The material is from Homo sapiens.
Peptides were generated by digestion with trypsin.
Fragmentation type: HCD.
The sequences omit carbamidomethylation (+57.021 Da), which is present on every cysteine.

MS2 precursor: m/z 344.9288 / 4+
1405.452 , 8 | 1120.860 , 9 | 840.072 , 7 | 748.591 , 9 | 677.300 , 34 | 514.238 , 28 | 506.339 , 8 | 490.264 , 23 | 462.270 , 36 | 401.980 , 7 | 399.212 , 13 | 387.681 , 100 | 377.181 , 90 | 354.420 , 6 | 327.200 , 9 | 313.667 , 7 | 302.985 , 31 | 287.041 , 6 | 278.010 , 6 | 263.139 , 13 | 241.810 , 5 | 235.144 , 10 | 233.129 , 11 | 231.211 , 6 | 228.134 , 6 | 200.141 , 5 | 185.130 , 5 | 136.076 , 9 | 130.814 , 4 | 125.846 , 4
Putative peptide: YVNILPYDHSR
Probability: 99%
Other contenders: nothing close
PTMs: none; Calculated mass: 1375.6884 Da; Precursor error: -1.7 ppm; Backbone bonds with an ion: 7 of 10; Species: Homo sapiens; Observed mass: 1375.686 Da
Peak labels: 387.68 = y6++ | 377.18 = b3+ | 462.27 = a4+ | 677.30 = y5+ | 514.24 = y4+ | 490.26 = b4+ | 399.21 = y3+ | 263.14 = b2+ | 235.14 = a2+ | 327.20 = internal VNI | 136.08 = imm(Y) | 228.13 = internal NI | 200.14 = internal NI-CO